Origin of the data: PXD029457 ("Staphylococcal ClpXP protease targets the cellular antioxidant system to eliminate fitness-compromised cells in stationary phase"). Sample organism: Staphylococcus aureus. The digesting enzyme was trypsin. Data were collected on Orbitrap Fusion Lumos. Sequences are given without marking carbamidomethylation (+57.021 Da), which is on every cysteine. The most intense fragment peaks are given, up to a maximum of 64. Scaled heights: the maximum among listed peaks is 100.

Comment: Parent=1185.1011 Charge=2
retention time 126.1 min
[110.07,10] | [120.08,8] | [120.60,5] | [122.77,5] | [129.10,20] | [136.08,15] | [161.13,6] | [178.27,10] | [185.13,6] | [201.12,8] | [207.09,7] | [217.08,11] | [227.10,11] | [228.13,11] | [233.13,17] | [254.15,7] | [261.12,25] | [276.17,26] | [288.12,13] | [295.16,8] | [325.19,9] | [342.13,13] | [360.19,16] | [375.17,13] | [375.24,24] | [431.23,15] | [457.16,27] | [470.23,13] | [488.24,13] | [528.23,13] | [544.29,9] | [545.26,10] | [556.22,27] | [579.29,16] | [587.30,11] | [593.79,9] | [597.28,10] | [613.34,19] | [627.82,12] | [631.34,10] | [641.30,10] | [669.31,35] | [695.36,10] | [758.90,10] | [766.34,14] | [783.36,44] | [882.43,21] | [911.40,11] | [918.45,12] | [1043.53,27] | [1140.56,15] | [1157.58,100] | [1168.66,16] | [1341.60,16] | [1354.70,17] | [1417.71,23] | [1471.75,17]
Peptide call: FKVPEDDVLNPYVASITDAIY
Conf.: 0.90
Not ruled out: none found
Modified residues: none; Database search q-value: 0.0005; Neutral mass: 2368.188 Da; Peptide ends: one end was not made by the enzyme; Residues the ladder does not order: F1-K2, P4-L9, A14-S15, I16-A19, I20-Y21
Fragment assignments:
[110.07,10] ? | [120.08,8] immonium F | [120.60,5] ? | [122.77,5] ? | [129.10,20] ? | [136.08,15] immonium Y | [161.13,6] ? | [178.27,10] ? | [185.13,6] ? | [201.12,8] ? | [207.09,7] ? | [217.08,11] ? | [227.10,11] ? | [228.13,11] ? | [233.13,17] ? | [254.15,7] ? | [261.12,25] ? | [276.17,26] b2 | [288.12,13] int(TDA) | [295.16,8] y2 | [325.19,9] int(LNP) | [342.13,13] int(PED) | [360.19,16] int(PYV) | [375.17,13] int(NPY) | [375.24,24] b3 | [431.23,15] int(PYVA) | [457.16,27] int(PEDD) | [470.23,13] ? | [488.24,13] ? | [528.23,13] ? | [544.29,9] ? | [545.26,10] ? | [556.22,27] int(PEDDV) | [579.29,16] b10++ | [587.30,11] ? | [593.79,9] ? | [597.28,10] ? | [613.34,19] ? | [627.82,12] b11++ | [631.34,10] int(PYVASI) | [641.30,10] ? | [669.31,35] int(PEDDVL) | [695.36,10] y6 | [758.90,10] b13++ | [766.34,14] ? | [783.36,44] ? | [882.43,21] ? | [911.40,11] ? | [918.45,12] ? | [1043.53,27] b9 | [1140.56,15] b10-NH3 | [1157.58,100] b10 | [1168.66,16] ? | [1341.60,16] ? | [1354.70,17] ? | [1417.71,23] b12 | [1471.75,17] ?